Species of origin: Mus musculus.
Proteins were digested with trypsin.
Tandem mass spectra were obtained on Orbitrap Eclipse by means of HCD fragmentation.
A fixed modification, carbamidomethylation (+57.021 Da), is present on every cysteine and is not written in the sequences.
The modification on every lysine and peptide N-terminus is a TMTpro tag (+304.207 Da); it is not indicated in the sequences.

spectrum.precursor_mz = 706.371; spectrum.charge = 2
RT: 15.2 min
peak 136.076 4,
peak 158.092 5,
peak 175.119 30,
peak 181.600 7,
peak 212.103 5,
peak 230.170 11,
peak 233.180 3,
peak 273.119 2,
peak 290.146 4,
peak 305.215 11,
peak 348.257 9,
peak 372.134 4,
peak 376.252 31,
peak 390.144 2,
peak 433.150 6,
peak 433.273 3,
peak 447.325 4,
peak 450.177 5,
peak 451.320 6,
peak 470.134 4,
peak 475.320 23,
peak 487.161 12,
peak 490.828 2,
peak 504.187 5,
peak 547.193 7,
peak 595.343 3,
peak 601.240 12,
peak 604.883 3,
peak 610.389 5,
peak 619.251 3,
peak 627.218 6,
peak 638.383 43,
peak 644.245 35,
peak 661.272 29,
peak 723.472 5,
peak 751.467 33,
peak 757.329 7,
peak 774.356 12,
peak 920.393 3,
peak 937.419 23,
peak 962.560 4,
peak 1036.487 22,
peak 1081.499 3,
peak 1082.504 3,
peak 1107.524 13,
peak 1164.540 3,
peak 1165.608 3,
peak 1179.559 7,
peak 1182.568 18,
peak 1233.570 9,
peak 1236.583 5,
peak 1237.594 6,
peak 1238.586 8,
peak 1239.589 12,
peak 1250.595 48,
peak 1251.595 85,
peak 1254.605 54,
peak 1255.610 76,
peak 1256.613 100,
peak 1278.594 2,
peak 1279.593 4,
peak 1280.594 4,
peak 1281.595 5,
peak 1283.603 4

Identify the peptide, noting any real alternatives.
AVYLPNCDR (99%)

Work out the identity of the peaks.
136.076: imm. Y, 158.092: y1-NH3, 175.119: y1, 273.119: y2-NH3, 290.146: y2, 305.215: tag ion, 348.257: a1, 372.134: int PNC, 376.252: b1, 433.150: y3-NH3, 447.325: a2, 450.177: y3, 475.320: b2, 487.161: int PNCD, 547.193: y4-NH3, 610.389: a3, 638.383: b3, 644.245: y5-NH3, 661.272: y5, 723.472: a4, 751.467: b4, 757.329: y6-NH3, 774.356: y6, 920.393: y7-NH3, 937.419: y7, 962.560: b6, 1036.487: y8

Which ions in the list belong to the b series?
b1, b2, b3, b4 and b6.

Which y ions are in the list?
y1, y2, y3, y5, y6, y7 and y8.